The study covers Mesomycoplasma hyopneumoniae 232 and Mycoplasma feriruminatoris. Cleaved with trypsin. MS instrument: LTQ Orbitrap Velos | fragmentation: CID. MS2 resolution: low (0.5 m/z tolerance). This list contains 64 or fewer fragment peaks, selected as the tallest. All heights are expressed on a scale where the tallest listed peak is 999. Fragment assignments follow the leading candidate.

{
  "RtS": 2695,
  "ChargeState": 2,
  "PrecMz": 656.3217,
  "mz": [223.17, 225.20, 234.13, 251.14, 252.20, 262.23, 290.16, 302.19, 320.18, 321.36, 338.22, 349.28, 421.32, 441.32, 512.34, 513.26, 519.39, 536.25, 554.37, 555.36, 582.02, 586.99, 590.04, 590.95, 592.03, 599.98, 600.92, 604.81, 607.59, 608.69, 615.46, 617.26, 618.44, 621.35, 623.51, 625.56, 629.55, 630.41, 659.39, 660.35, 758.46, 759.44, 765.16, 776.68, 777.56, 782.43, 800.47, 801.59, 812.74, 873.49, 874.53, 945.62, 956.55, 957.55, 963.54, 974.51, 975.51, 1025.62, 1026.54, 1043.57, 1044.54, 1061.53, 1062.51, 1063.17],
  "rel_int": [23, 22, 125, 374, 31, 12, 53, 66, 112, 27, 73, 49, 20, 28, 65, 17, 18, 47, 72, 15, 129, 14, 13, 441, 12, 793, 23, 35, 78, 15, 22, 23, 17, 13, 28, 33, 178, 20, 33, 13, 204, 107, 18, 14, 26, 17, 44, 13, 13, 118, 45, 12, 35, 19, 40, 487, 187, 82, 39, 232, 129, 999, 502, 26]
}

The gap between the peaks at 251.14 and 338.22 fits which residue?
Peak-to-peak difference 87.08; matches serine (S), residue mass 87.03.

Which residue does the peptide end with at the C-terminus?
That is arginine (R).

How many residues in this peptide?
It has 11 residues.

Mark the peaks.
223.17 → a2
251.14 → b2
262.23 → y2
320.18 → b3-H2O
338.22 → b3
349.28 → y3
421.32 → b4-H2O
512.34 → y4
513.26 → y4 iso1
536.25 → b5-H2O
554.37 → b5
555.36 → b5 iso1
590.95 → y10-H2O 2+
599.98 → y10 2+
659.39 → y5
660.35 → y5 iso1
758.46 → y6
759.44 → y6 iso1
800.47 → b7
801.59 → b7 iso1
873.49 → y7
874.53 → y7 iso1
956.55 → y8-H2O
963.54 → b8
974.51 → y8
975.51 → y8 iso1
1043.57 → y9-H2O
1061.53 → y9
1062.51 → y9 iso1

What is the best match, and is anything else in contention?
#1 IHSTDVFYSSR | very high

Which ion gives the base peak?
It is y9 at m/z 1061.53: the last 9 residues (STDVFYSSR), charge 1+.

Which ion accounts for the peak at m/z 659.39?
m/z 659.39 corresponds to y5, i.e. the last 5 residues (FYSSR), charge 1+.